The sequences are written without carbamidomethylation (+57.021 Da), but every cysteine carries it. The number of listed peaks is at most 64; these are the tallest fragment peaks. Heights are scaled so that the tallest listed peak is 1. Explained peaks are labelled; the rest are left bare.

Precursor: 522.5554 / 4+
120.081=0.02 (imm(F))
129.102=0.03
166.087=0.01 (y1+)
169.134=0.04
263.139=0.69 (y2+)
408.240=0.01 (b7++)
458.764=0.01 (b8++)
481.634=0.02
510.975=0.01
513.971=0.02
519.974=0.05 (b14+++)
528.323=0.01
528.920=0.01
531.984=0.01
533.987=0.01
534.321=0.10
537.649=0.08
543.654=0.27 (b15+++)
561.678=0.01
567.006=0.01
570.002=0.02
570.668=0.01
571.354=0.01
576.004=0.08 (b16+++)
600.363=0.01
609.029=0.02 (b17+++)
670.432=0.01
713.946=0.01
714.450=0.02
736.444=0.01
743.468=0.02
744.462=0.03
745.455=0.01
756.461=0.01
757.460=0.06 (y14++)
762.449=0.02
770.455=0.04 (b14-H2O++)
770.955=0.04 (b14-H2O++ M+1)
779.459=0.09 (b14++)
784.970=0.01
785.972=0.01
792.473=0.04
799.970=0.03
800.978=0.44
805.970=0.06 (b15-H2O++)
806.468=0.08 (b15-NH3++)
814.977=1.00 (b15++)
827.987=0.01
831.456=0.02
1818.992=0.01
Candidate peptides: {"DSSKRKLTLTRLASAPVPF": "fairly high"}
Modifications: none; Molecular formula: C93H159N27O27; Theoretical neutral mass: 2086.1899 Da; Backbone bonds with an ion: 8 of 18; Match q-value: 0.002; Precursor neutral mass: 2086.192 Da; Residues whose order the peaks leave open: D1-R5, K6-L7, L9-S14

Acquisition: Proteins were cut into peptides with Asp-N. Precursors were fragmented using HCD; instrument: Orbitrap Exploris 480.